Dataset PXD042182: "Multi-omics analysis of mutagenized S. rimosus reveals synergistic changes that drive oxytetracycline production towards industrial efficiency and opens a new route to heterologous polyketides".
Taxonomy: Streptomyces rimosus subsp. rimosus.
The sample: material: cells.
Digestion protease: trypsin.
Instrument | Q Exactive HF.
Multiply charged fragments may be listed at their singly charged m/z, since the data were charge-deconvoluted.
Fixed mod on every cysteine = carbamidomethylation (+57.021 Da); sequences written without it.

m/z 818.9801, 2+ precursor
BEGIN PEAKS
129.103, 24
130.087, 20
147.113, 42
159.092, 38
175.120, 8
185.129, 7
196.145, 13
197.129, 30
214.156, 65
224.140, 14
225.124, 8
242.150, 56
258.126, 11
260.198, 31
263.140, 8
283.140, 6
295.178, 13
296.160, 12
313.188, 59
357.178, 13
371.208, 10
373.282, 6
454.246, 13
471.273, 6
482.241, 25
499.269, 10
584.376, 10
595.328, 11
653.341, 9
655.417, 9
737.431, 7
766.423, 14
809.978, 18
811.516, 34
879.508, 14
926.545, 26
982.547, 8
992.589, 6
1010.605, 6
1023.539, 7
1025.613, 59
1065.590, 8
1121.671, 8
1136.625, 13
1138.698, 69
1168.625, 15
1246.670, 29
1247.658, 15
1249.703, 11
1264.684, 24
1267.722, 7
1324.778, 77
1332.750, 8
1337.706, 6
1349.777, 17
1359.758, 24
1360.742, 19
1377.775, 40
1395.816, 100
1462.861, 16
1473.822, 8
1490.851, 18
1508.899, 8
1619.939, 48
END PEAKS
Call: QLAWLVDRPNALIK (confident)
Chemical formula: C76H125N21O19
Calculated mass: 1635.9461 Da
Error: -0.3 ppm
Explained intensity: 80%
Bonds covered: 11 of 13
Precursor neutral mass: 1635.946 Da
Stretches of unproven order: P9-A11
Fragment assignments: 129.103 (y1-H2O+), 130.087 (y1-NH3+), 147.113 (y1+), 159.092 (imm(W)), 185.129 (internal LA), 214.156 (a2+), 224.140 (b2-H2O+), 225.124 (b2-NH3+), 242.150 (b2+), 258.126 (internal AW), 260.198 (y2+), 283.140 (internal PNA), 295.178 (b3-H2O+), 296.160 (b3-NH3+), 313.188 (b3+), 371.208 (internal LAW), 373.282 (y3+), 471.273 (a4+), 482.241 (b4-NH3+), 499.269 (b4+), 595.328 (b5-NH3+), 655.417 (y6+), 809.978 (prec-H2O++), 811.516 (y7+), 926.545 (y8+), 982.547 (b8+), 1025.613 (y9+), 1121.671 (y10-NH3+), 1138.698 (y10+), 1246.670 (b11-H2O+), 1247.658 (b11-NH3+), 1264.684 (b11+), 1324.778 (y11+), 1349.777 (a12+), 1359.758 (b12-H2O+), 1360.742 (b12-NH3+), 1377.775 (b12+), 1395.816 (y12+), 1462.861 (a13+), 1473.822 (b13-NH3+), 1490.851 (b13+), 1508.899 (y13+)